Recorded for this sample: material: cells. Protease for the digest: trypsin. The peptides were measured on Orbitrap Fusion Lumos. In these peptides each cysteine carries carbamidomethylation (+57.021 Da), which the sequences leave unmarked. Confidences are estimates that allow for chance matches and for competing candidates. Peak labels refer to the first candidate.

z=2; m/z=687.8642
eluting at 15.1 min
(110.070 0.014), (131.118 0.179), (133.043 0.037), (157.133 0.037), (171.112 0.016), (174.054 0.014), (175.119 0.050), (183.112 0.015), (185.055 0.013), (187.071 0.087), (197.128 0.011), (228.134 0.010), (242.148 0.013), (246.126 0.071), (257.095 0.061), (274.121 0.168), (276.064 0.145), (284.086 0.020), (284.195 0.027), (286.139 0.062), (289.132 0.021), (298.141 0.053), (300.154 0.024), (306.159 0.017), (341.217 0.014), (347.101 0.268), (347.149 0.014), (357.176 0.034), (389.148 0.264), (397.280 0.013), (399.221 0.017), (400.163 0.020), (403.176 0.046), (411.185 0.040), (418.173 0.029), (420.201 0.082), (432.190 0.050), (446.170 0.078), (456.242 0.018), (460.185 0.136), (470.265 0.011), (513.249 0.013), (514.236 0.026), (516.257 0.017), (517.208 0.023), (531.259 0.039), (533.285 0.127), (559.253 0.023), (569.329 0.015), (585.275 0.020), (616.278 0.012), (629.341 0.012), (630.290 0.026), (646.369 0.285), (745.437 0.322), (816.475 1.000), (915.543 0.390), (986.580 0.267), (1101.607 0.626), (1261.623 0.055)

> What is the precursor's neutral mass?
Evaluating 2 × (m/z − 1.00728) gives 1373.714 Da.

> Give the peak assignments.
175.119 y1 +R, 306.159 y2 +M, 420.201 y3 +N, 533.285 y4 +L, 646.369 y5 +L, 745.437 y6 +V, 816.475 y7 +A, 915.543 y8 +V, 986.580 y9 +A, 1101.607 y10 +D, 274.121 b2 +LC, 389.148 b3 +D, 460.185 b4 +A, 559.253 b5 +V, 630.290 b6 +A, 289.132 y2-17, 403.176 y3-17, 516.257 y4-17, 629.341 y5-17, 246.126 a2, 432.190 a4, 531.259 a5, 171.112 AV internal, 187.071 DA internal, 228.134 LN internal, 242.148 AVA internal, 276.064 CD internal, 284.195 AVL internal, 286.139 DAV internal, 341.217 LLN internal, 347.101 CDA internal, 357.176 DAVA internal, 397.280 AVLL internal, 446.170 CDAV internal, 133.043 imm. C(cam)

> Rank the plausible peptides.
- LCDAVAVLLNMR | 0.99